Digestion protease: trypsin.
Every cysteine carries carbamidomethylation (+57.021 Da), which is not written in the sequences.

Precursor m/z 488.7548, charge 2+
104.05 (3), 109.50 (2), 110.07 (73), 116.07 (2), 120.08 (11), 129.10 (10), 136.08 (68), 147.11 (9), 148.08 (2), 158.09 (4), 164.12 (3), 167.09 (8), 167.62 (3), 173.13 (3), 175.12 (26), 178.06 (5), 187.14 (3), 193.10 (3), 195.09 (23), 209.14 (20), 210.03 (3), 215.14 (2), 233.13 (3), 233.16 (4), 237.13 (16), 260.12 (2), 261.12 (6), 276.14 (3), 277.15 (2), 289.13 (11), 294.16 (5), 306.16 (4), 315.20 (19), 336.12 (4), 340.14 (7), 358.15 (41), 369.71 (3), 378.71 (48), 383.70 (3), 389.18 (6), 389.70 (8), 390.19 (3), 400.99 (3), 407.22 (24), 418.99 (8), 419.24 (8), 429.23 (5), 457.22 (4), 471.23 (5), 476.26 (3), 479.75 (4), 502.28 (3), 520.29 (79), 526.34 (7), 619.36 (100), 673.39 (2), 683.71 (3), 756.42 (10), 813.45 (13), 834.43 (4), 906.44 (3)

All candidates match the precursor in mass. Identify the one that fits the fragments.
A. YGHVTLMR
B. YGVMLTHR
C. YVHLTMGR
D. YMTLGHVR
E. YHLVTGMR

A
The number of matched b and y ions is 10 for A, 5 for B, 3 for C, 3 for D and 4 for E.

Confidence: 0.99
Peaks accounted for: 104.05 = immonium M, 110.07 = immonium H, 136.08 = immonium Y, 158.09 = y(1)-NH3, 167.09 = internal GH-CO, 175.12 = y(1), 187.14 = internal TL-CO, 193.10 = a(2), 195.09 = internal GH, 209.14 = internal HV-CO, 215.14 = internal TL, 237.13 = internal HV, 289.13 = y(2)-NH3, 294.16 = internal GHV, 306.16 = y(2), 340.14 = b(3)-H2O, 358.15 = b(3), 369.71 = y(6)-H2O²⁺, 378.71 = y(6)²⁺, 407.22 = y(7)²⁺, 419.24 = y(3), 429.23 = a(4), 457.22 = b(4), 479.75 = precursor-H2O²⁺, 502.28 = y(4)-H2O, 520.29 = y(4), 619.36 = y(5), 756.42 = y(6)